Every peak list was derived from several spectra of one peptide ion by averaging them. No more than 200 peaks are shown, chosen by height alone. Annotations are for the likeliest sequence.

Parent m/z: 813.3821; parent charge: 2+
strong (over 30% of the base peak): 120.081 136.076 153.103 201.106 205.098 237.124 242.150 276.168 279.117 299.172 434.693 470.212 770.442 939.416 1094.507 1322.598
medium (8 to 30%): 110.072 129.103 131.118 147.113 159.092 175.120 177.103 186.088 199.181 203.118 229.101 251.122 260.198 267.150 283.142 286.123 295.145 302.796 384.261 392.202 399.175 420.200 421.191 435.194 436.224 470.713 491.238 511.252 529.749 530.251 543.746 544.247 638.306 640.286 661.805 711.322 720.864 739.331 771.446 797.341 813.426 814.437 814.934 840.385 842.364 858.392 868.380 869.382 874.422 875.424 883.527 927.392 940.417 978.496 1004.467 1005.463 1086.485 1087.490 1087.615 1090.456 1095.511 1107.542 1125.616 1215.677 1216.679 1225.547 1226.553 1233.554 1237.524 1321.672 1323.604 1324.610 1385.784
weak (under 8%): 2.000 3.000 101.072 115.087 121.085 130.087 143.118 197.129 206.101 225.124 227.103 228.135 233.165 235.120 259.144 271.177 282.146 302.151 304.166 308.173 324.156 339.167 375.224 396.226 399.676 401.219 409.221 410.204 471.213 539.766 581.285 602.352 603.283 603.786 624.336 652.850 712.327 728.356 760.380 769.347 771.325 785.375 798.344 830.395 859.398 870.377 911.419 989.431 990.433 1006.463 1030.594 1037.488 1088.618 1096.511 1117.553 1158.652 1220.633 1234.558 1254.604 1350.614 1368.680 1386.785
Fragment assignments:
237.12: y_2 +FA
760.38: y_7
874.42: y_9 +GG
1037.49: y_10 +Y
1094.51: y_11 +G
1225.55: y_12 +M
1322.60: y_13 +P
661.81: y_13^2+
205.10: b_2 +FG
304.17: b_3 +V
401.22: b_4 +P
177.10: a_2
286.12: internal-PMG
110.07: imm H
120.08: imm F
136.08: imm Y
121.09: imm F M+1
206.10: b_2 M+1
875.42: y_9 M+1
1095.51: y_11 M+1
1096.51: y_11 M+2
1226.55: y_12 M+1
1323.60: y_13 M+1
1324.61: y_13 M+2
Candidate: FGVPMGYGGPHAAFFA
Match confidence: 90%
Monoisotopic mass: 1624.7497 Da; Intensity explained: 24%; Backbone bonds with an ion: 8 of 15

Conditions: The biological source of the sample is Escherichia coli. The peptide ions were fragmented by HCD.